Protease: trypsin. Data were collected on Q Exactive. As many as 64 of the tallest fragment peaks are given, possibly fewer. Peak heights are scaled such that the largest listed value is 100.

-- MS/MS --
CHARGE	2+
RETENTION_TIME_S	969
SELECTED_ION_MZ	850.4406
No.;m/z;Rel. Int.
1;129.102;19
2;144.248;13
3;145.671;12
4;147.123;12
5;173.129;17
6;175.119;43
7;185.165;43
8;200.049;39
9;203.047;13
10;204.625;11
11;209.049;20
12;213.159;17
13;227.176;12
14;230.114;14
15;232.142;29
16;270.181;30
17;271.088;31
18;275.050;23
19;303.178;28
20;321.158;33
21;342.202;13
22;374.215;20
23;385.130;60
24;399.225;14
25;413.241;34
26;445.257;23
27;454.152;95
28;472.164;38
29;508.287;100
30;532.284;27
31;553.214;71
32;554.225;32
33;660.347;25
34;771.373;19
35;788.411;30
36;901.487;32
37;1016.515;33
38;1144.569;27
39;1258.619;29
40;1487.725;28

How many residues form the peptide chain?
Its length is 17 residues.

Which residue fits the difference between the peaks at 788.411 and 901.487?
Taking the difference yields 113.076, in agreement with leucine or isoleucine (L/I), residue mass 113.084.

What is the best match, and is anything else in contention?
IVGATNQDLQQSAAAGR
Confidence: 99%

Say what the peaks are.
175.119 -> y1, 185.165 -> a2, 213.159 -> b2, 230.114 -> GAT internal, 232.142 -> y2, 270.181 -> b3, 303.178 -> y3, 374.215 -> y4, 445.257 -> y5, 532.284 -> y6, 660.347 -> y7, 771.373 -> y8-NH3, 788.411 -> y8, 901.487 -> y9, 1016.515 -> y10, 1144.569 -> y11, 1258.619 -> y12, 1487.725 -> y15

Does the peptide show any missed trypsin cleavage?
The peptide contains none.